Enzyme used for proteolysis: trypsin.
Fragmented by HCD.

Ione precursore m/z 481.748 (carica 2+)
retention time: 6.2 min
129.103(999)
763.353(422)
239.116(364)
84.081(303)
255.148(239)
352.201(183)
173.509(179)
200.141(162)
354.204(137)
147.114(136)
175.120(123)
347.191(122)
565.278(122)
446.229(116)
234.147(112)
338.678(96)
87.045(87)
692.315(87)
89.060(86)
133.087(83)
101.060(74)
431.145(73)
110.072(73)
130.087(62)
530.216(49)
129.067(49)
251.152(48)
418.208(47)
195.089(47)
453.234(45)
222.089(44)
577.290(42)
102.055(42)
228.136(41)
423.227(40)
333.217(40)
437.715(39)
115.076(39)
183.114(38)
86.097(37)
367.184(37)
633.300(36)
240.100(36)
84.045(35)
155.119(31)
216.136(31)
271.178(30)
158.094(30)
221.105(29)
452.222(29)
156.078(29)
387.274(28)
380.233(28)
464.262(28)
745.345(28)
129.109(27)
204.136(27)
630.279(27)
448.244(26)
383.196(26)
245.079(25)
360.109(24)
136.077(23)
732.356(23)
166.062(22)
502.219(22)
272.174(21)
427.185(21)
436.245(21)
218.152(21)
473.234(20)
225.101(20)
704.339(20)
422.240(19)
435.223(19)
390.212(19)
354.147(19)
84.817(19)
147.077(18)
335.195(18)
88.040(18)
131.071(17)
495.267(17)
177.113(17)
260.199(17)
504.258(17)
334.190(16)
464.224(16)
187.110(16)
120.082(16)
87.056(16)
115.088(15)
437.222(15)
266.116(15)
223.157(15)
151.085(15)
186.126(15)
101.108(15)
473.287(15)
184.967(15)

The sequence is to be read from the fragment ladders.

For the precursor at m/z 481.748 in charge state 2+, the neutral mass is 961.481 Da.

y series, C-terminal residue first, counted from water plus a proton (19.018):
y1 147.114: +128.096 = K
y2 234.147: +87.033 = S
y3 333.217: +99.070 = V
y4 448.244: +115.027 = D
y5 577.290: +129.046 = E
y6 692.315: +115.025 = D
y7 763.353: +71.038 = A
Final y -> MH+: 199.14 = maybe A + K; order not shown

The b series goes from the N-terminus, and its starting value is a proton (1.007):
b2 200.141: +199.134 = maybe A + K; order not shown
b3 271.178: +71.037 = A
b 630.279: +359.101 = a gap, not read here
MH+ less water exceeds the last b ion by 314.20, corresponding to a gap, not read here

Partial sequence: [gap 199.134]ADEDVSK.

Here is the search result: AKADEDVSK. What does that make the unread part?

199.134 = AK (calculated 199.132)
Calculated mass 961.472 Da; observed 961.481 Da.

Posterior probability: 99%
Peak annotations:
m/z 129.103: y1-H2O
m/z 763.353: y7
m/z 84.081: K-NH3 immonium
m/z 200.141: b2
m/z 147.114: y1
m/z 446.229: y8++
m/z 234.147: y2
m/z 692.315: y6
m/z 431.145: internal ADED
m/z 130.087: y1-NH3
m/z 577.290: y5
m/z 102.055: E immonium
m/z 333.217: y3
m/z 437.715: y8-NH3++
m/z 183.114: b2-NH3
m/z 84.045: E-H2O immonium
m/z 216.136: y2-H2O
m/z 271.178: b3
m/z 745.345: y7-H2O
m/z 630.279: b6
m/z 448.244: y4
m/z 360.109: internal DED
m/z 473.234: prec-NH3++
m/z 88.040: D immonium
m/z 437.222: y8-H2O++
m/z 101.108: K immonium